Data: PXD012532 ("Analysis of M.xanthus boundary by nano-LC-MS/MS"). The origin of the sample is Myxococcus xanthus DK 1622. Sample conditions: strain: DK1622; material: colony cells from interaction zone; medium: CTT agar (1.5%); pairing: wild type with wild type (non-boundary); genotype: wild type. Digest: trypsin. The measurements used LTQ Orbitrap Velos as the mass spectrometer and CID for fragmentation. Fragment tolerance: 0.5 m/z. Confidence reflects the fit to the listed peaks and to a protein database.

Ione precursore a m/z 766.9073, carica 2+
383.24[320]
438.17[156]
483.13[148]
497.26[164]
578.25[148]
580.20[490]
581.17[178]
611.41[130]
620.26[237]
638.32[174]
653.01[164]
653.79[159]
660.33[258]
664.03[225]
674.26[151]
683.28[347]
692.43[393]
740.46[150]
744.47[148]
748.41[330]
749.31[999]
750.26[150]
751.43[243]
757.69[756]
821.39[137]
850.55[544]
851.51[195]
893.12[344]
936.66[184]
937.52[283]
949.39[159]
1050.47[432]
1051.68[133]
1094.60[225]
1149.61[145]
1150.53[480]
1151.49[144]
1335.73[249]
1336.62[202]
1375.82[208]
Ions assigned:
- 683.28: y7
- 1150.53: y12
- 383.24: b3 +LIR
- 638.32: b6 +PGT
- 751.43: b7 +I
- 850.55: b8 +V
- 937.52: b9 +S
- 664.03: b13^2
- 692.43: b14^2 +G
- 578.25: y6-H2O
- 620.26: b6-H2O
- 757.69: prec-H2O^2
- 851.51: b8 13C
- 1151.49: y12 13C
Ranking: {"LIRPGTIVSSNTSGM": "99%"}
PTMs: none
Chemical formula: C64H113N19O22S
Precursor error: -1.8 ppm
Cleavages seen: 7 of 14
Specificity: one end was not made by the enzyme
Order not shown by the fragments: L1-R3, P4-T6, S10-S13